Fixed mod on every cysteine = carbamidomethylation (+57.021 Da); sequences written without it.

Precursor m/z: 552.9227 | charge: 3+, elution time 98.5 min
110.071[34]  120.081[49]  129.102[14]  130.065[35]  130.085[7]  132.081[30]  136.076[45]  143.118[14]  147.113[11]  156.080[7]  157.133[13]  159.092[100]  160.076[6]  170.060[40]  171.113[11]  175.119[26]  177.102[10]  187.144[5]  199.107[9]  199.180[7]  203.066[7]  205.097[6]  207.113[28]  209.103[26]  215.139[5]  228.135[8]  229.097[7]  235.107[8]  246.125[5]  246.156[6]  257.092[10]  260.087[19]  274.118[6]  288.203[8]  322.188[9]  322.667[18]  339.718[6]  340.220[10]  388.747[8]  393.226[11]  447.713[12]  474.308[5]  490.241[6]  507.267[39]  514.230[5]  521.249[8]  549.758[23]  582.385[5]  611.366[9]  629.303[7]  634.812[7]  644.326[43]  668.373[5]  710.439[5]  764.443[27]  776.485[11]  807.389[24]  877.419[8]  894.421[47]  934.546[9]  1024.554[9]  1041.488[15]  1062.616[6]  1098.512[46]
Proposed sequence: WSDGLGFSYHNFAR
ID confidence: very high
Modifications: none | Calculated mass: 1655.7481 Da | Cleavages seen: 11 of 13 | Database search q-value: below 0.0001 | From protein: C-type mannose receptor 2 (Mrc2, Q64449) | Residues: 760-773 | Taxon: Mus musculus
Annotated peaks:
- immonium H, 110.071
- immonium F, 120.081
- immonium Y, 136.076
- internal GL-28, 143.118
- immonium W, 159.092
- internal GL, 171.113
- y1, 175.119
- internal GF-28, 177.102
- internal SD, 203.066
- internal GF, 205.097
- internal FS-28, 207.113
- internal GLG, 228.135
- internal FS, 235.107
- a2, 246.125
- y2, 246.156
- internal SDG, 260.087
- b2, 274.118
- y5^2+, 322.667
- y3, 393.226
- y7^2+, 447.713
- y4-17, 490.241
- y4, 507.267
- y8^2+, 521.249
- y9^2+, 549.758
- y11^2+, 634.812
- y5, 644.326
- y6, 807.389
- y7, 894.421
- y8, 1041.488
- y9, 1098.512

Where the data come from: The specimen is from Mus musculus. Cleaved with trypsin. Note that the data were acquired on Orbitrap Exploris 480 with HCD fragmentation.